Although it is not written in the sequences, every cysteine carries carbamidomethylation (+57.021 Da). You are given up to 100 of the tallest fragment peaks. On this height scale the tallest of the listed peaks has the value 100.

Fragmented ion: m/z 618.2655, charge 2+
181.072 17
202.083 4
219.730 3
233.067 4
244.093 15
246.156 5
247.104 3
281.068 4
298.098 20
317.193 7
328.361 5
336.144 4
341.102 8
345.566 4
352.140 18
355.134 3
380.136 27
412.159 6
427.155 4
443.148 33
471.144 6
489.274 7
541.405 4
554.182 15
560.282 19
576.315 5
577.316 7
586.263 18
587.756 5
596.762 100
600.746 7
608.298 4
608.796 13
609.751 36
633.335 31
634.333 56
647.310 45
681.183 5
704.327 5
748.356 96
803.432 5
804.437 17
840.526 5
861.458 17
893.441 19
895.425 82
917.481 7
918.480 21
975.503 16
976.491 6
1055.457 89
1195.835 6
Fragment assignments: y2 at 246.156, y3 at 317.193, y5 at 560.282, y6 at 647.310, y7 at 748.356, y8 at 895.425, y9 at 1055.457, b1 at 181.072, b2 at 341.102, parent-NH3 2+ at 609.751, internal SN at 202.083, internal NE at 244.093
Interpretation: [Carbamyl]-HCFTSNEAAR
Certainty: 99%
Molecular formula: C49H74N18O18S
Mass error: +1.2 ppm
Matched intensity: 44%
Bonds covered: 7 of 9
Taxon: Homo sapiens
Measured neutral mass: 1234.516 Da

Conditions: Sample: Homo sapiens. Recorded for this sample: run type: fraction series; material: cell lysate tryptic digest; method: 2D SCX-RP UHPLC-MS/MS, long gradients; fraction: SCX 20 mM salt step. The proteins underwent trypsin digestion. Fragment ions were generated by HCD.